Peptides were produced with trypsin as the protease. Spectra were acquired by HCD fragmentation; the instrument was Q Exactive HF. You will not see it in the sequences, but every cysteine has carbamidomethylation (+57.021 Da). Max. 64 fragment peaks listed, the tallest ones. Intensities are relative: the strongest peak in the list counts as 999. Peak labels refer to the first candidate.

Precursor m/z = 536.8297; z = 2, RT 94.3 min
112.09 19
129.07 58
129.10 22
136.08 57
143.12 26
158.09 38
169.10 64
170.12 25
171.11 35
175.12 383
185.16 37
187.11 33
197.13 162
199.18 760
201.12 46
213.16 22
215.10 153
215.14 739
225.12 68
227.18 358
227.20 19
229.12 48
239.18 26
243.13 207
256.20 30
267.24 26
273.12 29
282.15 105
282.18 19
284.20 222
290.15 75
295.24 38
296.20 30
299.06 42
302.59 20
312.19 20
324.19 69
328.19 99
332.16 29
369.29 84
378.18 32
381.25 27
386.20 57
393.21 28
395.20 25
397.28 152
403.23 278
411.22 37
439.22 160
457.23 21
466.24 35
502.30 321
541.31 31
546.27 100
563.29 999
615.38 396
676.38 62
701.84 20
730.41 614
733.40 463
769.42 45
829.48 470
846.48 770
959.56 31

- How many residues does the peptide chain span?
  Number of residues: 10.

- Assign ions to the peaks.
  y1 +R at 175.12, y3 +YG at 395.20, y4 +A at 466.24, y5 +P at 563.29, y5^2 at 282.15, y6 +I at 676.38, y7 +G at 733.40, y8 +L at 846.48, y9 +I at 959.56, b2 +LI at 227.18, b4 +LG at 397.28, y1-17 at 158.09, y3-17 at 378.18, y5-17 at 546.27, a2 at 199.18, a4 at 369.29, int(LG-28) at 143.12, int(PA) at 169.10, int(LG) at 171.11, int(IPA) at 282.18, int(ILG) at 284.20, int(PAY) at 332.16, int(LGIP) at 381.25, R-17 immonium at 112.09, Y immonium at 136.08

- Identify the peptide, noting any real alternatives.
  LILGIPAYGR - 0.99
Probable second peptide in the scan: EIVDLVLDR/2 at m/z 536.31, with b2 at 243.13, y2 at 290.15, y3 at 403.23, b4 at 457.23, y4 at 502.30, y5 at 615.38, y6 at 730.41, y7 at 829.48